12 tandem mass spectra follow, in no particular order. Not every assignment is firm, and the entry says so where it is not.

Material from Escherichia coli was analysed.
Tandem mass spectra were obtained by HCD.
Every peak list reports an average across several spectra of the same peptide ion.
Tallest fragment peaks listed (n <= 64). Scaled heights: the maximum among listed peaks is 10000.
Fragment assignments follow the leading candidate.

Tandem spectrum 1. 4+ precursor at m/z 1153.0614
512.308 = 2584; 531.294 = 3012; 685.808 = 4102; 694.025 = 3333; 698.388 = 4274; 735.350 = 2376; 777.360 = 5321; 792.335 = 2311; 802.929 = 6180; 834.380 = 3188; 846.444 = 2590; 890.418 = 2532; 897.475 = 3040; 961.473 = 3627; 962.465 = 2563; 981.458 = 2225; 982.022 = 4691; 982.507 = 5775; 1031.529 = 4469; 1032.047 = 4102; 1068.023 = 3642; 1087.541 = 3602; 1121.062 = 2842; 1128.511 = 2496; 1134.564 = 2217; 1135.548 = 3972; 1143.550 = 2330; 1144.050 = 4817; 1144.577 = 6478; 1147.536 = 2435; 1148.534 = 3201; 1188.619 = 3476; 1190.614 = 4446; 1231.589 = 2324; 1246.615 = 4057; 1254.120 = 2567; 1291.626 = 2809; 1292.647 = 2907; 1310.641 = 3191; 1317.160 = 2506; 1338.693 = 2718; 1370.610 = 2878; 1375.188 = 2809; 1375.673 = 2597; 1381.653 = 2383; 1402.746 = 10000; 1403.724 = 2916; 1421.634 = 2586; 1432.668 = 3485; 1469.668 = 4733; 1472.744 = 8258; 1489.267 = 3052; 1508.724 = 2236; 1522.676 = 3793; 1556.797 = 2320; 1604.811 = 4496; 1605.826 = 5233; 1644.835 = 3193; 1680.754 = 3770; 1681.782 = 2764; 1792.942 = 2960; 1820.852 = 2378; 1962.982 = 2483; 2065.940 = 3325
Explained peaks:
- b12^2+, 685.808
- b13^2+, 735.350
- y15^2+, 802.929
- y16^2+, 846.444
- b8, 981.458
- y19^2+, 982.022
- y19^2+ iso1, 982.507
- y20^2+, 1031.529
- y20^2+ iso1, 1032.047
- b9, 1128.511
- precursor-H2O^4+, 1148.534
- y23^2+, 1188.619
- y11, 1190.614
- y24^2+, 1254.120
- b12, 1370.610
- y27^2+, 1375.188
- y27^2+ iso1, 1375.673
- y28^2+, 1432.668
- b13, 1469.668
- y29^2+, 1489.267
- y15, 1604.811
- y15 iso1, 1605.826
- y17, 1792.942
- y19, 1962.982
Shortlist:
1. EVC(cam)EVVHQFGGQVYLDGANMN(deam)AQVGITSPGFIGADVSHLNLHK (more likely than not)
2. EVC(cam)EVVHQFGGQVYLDGAN(deam)MNAQVGITSPGFIGADVSHLNLHK (less likely)
Protein: Glycine dehydrogenase (decarboxylating) (gcvP, P33195)
Protein positions: 666-708

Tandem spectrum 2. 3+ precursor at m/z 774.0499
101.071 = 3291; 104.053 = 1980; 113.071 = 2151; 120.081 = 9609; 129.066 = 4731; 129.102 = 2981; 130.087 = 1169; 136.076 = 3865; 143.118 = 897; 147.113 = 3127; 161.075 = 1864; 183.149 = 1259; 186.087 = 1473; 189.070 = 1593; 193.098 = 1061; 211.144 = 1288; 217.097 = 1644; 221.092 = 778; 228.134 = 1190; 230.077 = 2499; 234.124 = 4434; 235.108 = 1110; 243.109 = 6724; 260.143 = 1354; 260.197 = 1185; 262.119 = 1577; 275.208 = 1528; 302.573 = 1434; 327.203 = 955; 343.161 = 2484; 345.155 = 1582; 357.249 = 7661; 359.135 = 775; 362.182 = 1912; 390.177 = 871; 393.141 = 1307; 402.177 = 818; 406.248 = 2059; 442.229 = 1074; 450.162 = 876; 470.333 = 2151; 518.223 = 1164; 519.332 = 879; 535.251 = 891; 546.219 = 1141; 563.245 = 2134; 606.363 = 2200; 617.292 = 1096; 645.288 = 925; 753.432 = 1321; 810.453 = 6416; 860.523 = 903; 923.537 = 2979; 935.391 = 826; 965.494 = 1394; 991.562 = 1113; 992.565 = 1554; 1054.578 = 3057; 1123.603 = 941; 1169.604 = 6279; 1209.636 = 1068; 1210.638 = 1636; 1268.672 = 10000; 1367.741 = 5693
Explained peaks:
- a2, 101.071
- Imm-M, 104.053
- Imm-F, 120.081
- b2, 129.066
- y1-H2O, 129.102
- y1-NH3, 130.087
- Imm-Y, 136.076
- y1, 147.113
- int AN, 186.087
- int GY-CO, 193.098
- int FS-H2O, 217.097
- int GY, 221.092
- int NF-CO, 234.124
- int FS, 235.108
- b3, 243.109
- int MK, 260.143
- int NF, 262.119
- y2, 275.208
- a4, 362.182
- b4, 390.177
- y3, 406.248
- y4, 519.332
- y5, 606.363
- y6, 753.432
- y7, 810.453
- y8, 923.537
- b9-H2O, 935.391
- y9, 1054.578
- y10, 1169.604
- y11, 1268.672
- y12, 1367.741
Shortlist:
1. GANFGYDN(deam)LVVDMLGFSIMKK (highly likely)
2. GAN(deam)FGYDNLVVDMLGFSIMKK (less likely)
Modified residues: deamidation on N8
Chemical formula: C105H162N24O31S2
Calculated mass: 2319.1279 Da
Protein: 2-dehydro-3-deoxyphosphooctonate aldolase (kdsA, P0A715)
Protein positions: 169-189

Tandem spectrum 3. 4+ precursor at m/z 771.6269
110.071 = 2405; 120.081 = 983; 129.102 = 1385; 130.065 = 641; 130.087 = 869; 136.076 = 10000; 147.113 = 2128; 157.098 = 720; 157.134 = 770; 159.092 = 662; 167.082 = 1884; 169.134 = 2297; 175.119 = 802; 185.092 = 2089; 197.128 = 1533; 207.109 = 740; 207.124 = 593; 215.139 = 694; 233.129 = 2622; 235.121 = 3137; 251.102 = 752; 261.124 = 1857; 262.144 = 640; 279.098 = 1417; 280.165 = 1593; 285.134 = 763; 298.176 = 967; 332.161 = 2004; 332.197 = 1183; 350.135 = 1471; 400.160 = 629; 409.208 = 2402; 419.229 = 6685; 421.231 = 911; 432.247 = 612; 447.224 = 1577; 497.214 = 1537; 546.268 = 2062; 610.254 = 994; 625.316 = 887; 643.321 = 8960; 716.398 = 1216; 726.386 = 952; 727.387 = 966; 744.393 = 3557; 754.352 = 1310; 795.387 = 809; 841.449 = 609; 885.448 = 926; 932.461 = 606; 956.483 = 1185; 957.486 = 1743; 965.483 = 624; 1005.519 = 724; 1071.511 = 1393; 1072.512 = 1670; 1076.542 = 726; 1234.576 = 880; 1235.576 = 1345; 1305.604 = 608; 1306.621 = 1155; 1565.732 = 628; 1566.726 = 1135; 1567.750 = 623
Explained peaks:
- Imm-H, 110.071
- Imm-F, 120.081
- y1-H2O, 129.102
- y1-NH3, 130.087
- y1, 147.113
- Imm-W, 159.092
- b3, 400.160
- b8^2+, 447.224
- y7, 795.387
- y9, 965.483
- y10-NH3, 1076.542
Shortlist:
1. FDHHSIVGNNWSPALN(deam)ISQGLGDDFTLK (less likely)
2. FDHHSIVGNN(deam)WSPALNISQGLGDDFTLK (less likely)
3. FDHHSIVGN(deam)NWSPALNISQGLGDDFTLK (less likely)

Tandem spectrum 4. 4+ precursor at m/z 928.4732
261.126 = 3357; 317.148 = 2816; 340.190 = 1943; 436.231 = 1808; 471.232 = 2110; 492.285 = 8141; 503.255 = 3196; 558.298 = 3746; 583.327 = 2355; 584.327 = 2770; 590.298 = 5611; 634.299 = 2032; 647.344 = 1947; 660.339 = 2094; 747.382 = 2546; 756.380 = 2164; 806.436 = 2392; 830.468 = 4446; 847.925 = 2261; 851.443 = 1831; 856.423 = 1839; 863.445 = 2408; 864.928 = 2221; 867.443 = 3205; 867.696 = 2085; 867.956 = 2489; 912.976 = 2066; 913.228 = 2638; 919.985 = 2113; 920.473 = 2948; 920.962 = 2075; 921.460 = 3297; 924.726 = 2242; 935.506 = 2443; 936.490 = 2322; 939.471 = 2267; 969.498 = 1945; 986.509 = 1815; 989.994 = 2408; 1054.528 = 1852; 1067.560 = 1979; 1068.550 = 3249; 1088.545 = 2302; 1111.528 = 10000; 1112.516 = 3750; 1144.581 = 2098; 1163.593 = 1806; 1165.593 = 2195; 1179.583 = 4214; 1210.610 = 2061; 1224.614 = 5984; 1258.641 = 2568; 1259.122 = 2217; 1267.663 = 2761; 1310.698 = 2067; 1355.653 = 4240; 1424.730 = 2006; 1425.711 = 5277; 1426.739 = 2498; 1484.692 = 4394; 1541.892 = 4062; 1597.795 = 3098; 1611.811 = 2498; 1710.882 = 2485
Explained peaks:
- y3, 436.231
- y9-CH4SO^2+, 558.298
- y9^2+, 590.298
- y16^3+, 660.339
- y6, 806.436
- y14-NH3^2+, 856.423
- y14^2+, 864.928
- y15-NH3^2+, 912.976
- y15^2+, 921.460
- y7, 935.506
- y16^2+, 989.994
- y9, 1179.583
Shortlist:
1. FVLSNGHGSMLIYSLLHLTGYDLPM(ox)EELKNFR (about even)

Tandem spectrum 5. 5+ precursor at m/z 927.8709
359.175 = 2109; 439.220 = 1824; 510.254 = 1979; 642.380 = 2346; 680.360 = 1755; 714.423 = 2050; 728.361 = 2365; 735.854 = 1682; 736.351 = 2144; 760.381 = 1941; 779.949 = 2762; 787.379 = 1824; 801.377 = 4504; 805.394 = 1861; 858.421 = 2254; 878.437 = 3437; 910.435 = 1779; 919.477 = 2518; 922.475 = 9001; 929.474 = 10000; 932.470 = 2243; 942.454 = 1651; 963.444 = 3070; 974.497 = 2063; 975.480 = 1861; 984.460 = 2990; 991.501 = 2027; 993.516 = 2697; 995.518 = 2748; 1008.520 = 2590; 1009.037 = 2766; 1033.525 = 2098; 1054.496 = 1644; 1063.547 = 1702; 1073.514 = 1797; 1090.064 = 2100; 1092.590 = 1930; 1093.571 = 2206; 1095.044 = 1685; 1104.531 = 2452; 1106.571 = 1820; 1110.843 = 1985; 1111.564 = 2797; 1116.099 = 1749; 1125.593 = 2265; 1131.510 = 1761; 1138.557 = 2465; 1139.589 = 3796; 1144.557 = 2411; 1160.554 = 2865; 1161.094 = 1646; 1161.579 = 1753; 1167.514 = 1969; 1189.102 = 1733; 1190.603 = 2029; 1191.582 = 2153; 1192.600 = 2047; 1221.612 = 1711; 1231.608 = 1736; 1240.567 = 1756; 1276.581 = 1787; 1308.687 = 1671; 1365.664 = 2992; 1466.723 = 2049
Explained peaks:
- y15^2+, 735.854
- y15^2+ iso1, 736.351
- y16^2+, 801.377
- b27^3+, 974.497
- b19^2+, 1033.525
- b20^2+, 1090.064
- b21^2+, 1139.589
- y12-CH4SO, 1221.612
Shortlist:
1. FVKPLDEALILEMAASHEALVTVEENAIMGGAGSGVNEVLM(ox)AHR (about even)
2. FVKPLDEALILEMAASHEALVTVEENAIM(ox)GGAGSGVNEVLMAHR (less likely)

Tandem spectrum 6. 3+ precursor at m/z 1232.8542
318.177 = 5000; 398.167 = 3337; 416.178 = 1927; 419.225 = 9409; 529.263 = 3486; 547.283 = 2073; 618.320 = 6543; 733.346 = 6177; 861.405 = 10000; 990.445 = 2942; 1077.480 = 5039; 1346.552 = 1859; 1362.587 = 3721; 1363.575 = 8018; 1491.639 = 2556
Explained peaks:
- y3, 318.177
- b4-H2O, 398.167
- b4, 416.178
- y4, 419.225
- b5, 529.263
- y5, 547.283
- y6, 618.320
- y7, 733.346
- y9, 861.405
- y10, 990.445
- y11, 1077.480
- y14-NH3, 1346.552
- y14, 1363.575
- y15, 1491.639
Shortlist:
1. GETQIN(deam)SDLTGYGQWEYN(deam)FQGNN(deam)SEGADAQTGNK (about even)
2. GETQIN(deam)SDLTGYGQWEYN(deam)FQGN(deam)NSEGADAQTGNK (less likely)
Protein: Outer membrane porin F (ompF, P02931)
Protein positions: 69-102

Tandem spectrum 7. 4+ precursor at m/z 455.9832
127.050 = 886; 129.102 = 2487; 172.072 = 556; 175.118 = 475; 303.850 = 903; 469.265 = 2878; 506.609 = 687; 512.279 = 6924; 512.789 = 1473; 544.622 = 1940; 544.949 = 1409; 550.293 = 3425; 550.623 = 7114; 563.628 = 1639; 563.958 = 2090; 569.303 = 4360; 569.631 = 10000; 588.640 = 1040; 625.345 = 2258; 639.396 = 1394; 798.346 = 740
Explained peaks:
- b3, 172.072
- y1, 175.118
- y12^3+, 469.265
- y13^3+, 512.279
- y9^2+, 512.789
- y14^3+, 550.623
- y15^3+, 569.631
- y16^3+, 588.640
- y11^2+, 625.345
- y6, 639.396
Shortlist:
1. GGGN(deam)ERPQNN(deam)RPAAKPR (about even)
2. GGGN(deam)ERPQN(deam)NRPAAKPR (about even)
Protein: Protein YhgF (yhgF, P46837)
Protein positions: 733-749

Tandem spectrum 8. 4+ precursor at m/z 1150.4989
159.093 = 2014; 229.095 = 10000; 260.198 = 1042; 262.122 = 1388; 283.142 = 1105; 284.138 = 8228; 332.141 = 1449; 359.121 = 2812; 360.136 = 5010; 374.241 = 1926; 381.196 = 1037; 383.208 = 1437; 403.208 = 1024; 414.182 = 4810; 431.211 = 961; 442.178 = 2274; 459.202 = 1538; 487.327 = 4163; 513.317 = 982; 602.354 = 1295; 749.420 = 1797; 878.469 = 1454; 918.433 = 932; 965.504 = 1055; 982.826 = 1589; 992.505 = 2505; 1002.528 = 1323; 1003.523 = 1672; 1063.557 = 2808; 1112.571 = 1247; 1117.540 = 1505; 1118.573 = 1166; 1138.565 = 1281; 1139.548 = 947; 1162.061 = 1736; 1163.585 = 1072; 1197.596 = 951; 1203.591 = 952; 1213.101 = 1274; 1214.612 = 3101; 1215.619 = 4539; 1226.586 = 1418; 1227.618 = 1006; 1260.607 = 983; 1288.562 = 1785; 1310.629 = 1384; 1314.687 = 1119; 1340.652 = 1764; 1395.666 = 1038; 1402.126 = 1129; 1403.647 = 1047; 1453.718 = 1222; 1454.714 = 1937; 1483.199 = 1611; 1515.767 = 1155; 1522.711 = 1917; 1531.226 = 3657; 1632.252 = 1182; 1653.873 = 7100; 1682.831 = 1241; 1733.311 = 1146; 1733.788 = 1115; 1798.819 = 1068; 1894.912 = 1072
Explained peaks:
- Imm-W, 159.093
- b3, 229.095
- y2, 260.198
- a4, 332.141
- int DQD, 359.121
- b4, 360.136
- y3, 374.241
- int SRH, 381.196
- y7-NH3^2+, 431.211
- b5-NH3, 442.178
- b5, 459.202
- y4, 487.327
- y5, 602.354
- y6, 749.420
- y7, 878.469
- y8, 992.505
- y9, 1063.557
- y29^3+, 1117.540
- y10, 1226.586
- y22^2+, 1310.629
- y11, 1340.652
- y23^2+, 1403.647
- y12, 1453.718
- y12 iso1, 1454.714
- y26-NH3^2+, 1522.711
- y26^2+, 1531.226
- y28^2+, 1632.252
- y14, 1682.831
- y30^2+, 1733.311
- y30^2+ iso1, 1733.788
- y31^2+, 1798.819
- y16, 1894.912
Shortlist:
1. GGNMVDQDWMDSSN(deam)PGTWTDESRHPDTQLNYANEFDLNIK (almost certain)
Modified residues: deamidation on N14
Chemical formula: C195H284N54O72S2
Calculated mass: 4597.9663 Da
Protein: Protease 7 (ompT, P09169)
Protein positions: 98-137

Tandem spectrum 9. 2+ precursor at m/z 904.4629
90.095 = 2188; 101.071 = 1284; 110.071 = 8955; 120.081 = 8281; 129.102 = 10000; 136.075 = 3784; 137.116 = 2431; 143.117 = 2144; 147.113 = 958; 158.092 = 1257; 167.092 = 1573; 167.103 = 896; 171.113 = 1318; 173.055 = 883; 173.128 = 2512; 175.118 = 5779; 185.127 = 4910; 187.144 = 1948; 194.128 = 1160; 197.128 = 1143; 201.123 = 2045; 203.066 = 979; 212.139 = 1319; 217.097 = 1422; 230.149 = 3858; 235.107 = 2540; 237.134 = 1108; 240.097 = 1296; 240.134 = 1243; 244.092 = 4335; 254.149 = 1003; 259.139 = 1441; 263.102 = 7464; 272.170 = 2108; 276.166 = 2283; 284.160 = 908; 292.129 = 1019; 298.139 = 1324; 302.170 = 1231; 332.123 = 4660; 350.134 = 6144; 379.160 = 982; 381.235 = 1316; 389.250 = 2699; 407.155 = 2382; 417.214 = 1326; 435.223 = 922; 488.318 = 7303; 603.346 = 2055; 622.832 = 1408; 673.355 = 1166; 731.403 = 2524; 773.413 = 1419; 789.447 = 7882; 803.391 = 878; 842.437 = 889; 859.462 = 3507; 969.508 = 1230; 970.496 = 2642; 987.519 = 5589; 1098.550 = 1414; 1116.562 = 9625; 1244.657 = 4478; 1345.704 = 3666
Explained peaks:
- Imm-Q, 101.071
- Imm-F, 120.081
- y1-NH3, 158.092
- int SL-CO, 173.128
- y1, 175.118
- int SL, 201.123
- int N(deam)S, 203.066
- int TK-H2O, 212.139
- int TK, 230.149
- a2, 235.107
- int QD, 244.092
- y2-NH3, 259.139
- b2, 263.102
- y2, 276.166
- int SLT-H2O, 284.160
- int SLT, 302.170
- b3-H2O, 332.123
- b3, 350.134
- y3, 389.250
- y4, 488.318
- y5, 603.346
- y10^2+, 622.832
- y11^2+, 673.355
- y6, 731.403
- y13^2+, 773.413
- b7-H2O, 803.391
- y7-NH3, 842.437
- y7, 859.462
- y8-H2O, 969.508
- y8-NH3, 970.496
- y8, 987.519
- y9-H2O, 1098.550
- y9, 1116.562
- y10, 1244.657
- y11, 1345.704
Shortlist:
1. FN(deam)SLTKEQQQDVITR (almost certain)
Modified residues: deamidation on N2
Chemical formula: C77H126N22O28
Calculated mass: 1806.9112 Da
Protein: Formate acetyltransferase 1 (pflB, P09373)
Protein positions: 740-754

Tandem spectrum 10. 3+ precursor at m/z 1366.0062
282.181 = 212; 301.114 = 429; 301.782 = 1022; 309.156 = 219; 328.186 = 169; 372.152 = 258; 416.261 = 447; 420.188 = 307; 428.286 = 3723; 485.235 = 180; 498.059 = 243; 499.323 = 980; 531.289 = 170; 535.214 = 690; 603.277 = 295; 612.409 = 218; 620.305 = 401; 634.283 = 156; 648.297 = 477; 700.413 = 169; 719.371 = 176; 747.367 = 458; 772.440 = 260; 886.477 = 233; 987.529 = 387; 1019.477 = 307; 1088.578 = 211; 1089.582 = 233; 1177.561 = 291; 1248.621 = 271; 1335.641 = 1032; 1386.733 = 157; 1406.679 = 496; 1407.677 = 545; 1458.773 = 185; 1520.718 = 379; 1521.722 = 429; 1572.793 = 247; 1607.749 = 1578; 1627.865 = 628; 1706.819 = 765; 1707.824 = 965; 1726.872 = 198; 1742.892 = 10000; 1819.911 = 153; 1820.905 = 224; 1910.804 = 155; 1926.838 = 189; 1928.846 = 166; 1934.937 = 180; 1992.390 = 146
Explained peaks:
- int EVV, 328.186
- y6, 700.413
- b23^2+, 1177.561
- y13, 1386.733
- b14-H2O, 1407.677
- y15, 1572.793
- y17, 1742.892
- b18-H2O, 1820.905
Shortlist:
1. E(pyro)TTPTTVN(deam)GGTVHFKGEVVNAAC(cam)AVDAGSVDQTVQLGQVR (about even)
2. E(pyro)TTPTTVNGGTVHFKGEVVN(deam)AAC(cam)AVDAGSVDQTVQLGQVR (less likely)

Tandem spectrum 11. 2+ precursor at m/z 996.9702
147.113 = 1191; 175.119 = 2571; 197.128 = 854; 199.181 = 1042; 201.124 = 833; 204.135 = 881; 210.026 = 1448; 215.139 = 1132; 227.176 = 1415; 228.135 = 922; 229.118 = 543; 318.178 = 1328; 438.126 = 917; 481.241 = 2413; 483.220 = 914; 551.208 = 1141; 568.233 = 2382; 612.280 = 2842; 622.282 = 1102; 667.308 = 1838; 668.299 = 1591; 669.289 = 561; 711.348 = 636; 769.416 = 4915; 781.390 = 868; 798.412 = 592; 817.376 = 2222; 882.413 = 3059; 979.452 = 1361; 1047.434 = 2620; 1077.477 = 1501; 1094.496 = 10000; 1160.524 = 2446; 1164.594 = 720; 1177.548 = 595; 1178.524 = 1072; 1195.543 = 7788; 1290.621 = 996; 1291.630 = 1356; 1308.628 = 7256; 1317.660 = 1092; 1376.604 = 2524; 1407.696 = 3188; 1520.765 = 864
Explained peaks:
- y1, 147.113
- int IT-H2O, 197.128
- y2, 204.135
- int IT, 215.139
- int NL, 228.135
- y3, 318.178
- y4, 481.241
- int PDGNV, 483.220
- b6-H2O, 568.233
- y5, 612.280
- b7-H2O, 667.308
- y6, 711.348
- y8, 882.413
- y10-NH3, 1077.477
- y10, 1094.496
- y11-NH3, 1178.524
- y11, 1195.543
- y12-H2O, 1290.621
- y12-H2O iso1, 1291.630
- y12, 1308.628
- y13, 1407.696
Shortlist:
1. GEN(deam)GNLVITPDGNVMYNGK (more likely than not)
2. GENGN(deam)LVITPDGNVMYNGK (less likely)
Protein: Uncharacterized protein YggN (yggN, P0ADS9)
Protein positions: 43-61

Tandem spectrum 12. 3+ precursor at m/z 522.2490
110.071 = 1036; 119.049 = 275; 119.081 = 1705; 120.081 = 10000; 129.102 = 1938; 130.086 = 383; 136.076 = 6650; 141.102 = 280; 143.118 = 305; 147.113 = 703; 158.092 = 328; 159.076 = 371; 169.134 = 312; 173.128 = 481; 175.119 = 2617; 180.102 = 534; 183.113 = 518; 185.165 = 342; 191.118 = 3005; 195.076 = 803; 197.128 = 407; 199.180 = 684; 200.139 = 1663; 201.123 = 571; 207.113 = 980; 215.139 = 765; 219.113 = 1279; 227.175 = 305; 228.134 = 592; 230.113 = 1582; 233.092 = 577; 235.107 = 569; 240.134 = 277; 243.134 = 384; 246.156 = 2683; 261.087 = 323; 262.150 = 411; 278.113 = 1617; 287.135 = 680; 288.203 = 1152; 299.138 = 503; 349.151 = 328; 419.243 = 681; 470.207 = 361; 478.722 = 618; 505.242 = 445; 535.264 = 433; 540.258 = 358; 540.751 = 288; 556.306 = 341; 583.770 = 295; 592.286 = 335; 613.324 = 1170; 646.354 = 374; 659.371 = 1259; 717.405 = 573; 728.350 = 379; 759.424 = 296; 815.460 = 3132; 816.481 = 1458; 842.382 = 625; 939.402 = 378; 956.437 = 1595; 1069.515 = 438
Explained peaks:
- Imm-H, 110.071
- Imm-F, 120.081
- Imm-Y, 136.076
- y1-NH3, 158.092
- y1, 175.119
- a2, 191.118
- int NI-CO, 200.139
- int AY-CO, 207.113
- b2, 219.113
- int NI, 228.134
- int AY, 235.107
- int YN, 278.113
- y2, 288.203
- int AYN, 349.151
- y3, 419.243
- y8-NH3^2+, 470.207
- y8^2+, 478.722
- int YNIN, 505.242
- y9^2+, 535.264
- y4, 556.306
- y10-NH3^2+, 583.770
- y10^2+, 592.286
- y5, 613.324
- y6, 728.350
- y8-NH3, 939.402
- y8, 956.437
- y9, 1069.515
Shortlist:
1. FAYNINNN(deam)GHMLR (almost certain)
Modified residues: deamidation on N8
Chemical formula: C68H101N21O20S
Calculated mass: 1563.7252 Da
Protein: Maltoporin (lamB, P02943)
Protein positions: 284-296